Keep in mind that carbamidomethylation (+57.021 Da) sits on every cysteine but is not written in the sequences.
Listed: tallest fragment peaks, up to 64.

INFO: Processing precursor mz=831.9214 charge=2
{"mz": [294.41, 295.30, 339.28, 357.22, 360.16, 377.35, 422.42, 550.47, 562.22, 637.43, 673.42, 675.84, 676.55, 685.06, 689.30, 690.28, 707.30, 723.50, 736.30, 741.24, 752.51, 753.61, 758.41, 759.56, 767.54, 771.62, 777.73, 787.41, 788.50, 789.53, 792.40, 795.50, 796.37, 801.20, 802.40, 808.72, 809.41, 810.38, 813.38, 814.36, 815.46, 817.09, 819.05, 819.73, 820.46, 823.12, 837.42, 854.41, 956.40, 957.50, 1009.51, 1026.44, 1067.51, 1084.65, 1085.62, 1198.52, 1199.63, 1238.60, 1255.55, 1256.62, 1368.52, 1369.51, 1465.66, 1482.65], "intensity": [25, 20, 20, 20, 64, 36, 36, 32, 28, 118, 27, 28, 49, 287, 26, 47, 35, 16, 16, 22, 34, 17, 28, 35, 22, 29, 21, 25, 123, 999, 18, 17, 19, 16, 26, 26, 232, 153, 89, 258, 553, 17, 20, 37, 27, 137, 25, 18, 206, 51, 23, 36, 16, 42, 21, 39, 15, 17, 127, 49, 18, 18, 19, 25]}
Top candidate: FFLGNQFGDSQQLR[Label:13C(6)] - 99%
Modified residues: a heavy SILAC label on R14; Formula: C69[13C]6H109N21O22; Precursor error: +1.5 ppm; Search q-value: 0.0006; Stretches of unproven order: Q12-L13
Annotated peaks:
y3+	422.42
y4+	550.47
b5-NH3+	562.22
y5+	637.43
y12-H2O++	675.84
y12++	685.06
b6-H2O+	689.30
b6-NH3+	690.28
b6+	707.30
y6+	752.51
y6+ iso1	753.61
y13++	758.41
y7+	809.41
y7+ iso1	810.38
precursor-H2O++	823.12
b7-NH3+	837.42
b7+	854.41
y8+	956.40
y8+ iso1	957.50
b9-NH3+	1009.51
b9+	1026.44
y9+	1084.65
y9+ iso1	1085.62
y10+	1198.52
y10+ iso1	1199.63
y11+	1255.55
y11+ iso1	1256.62
b13-NH3+	1465.66
b13+	1482.65

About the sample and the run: Source species: Mus musculus. Recorded for this sample: strain: TtT/GF; material: cultured cells; silac mix: vehicle (light) and SB431542 TGFβ receptor I inhibitor (heavy); fraction: fraction 8. Digestion protease: trypsin. The spectra were recorded on LTQ Orbitrap. Fragment tolerance: 0.5 m/z.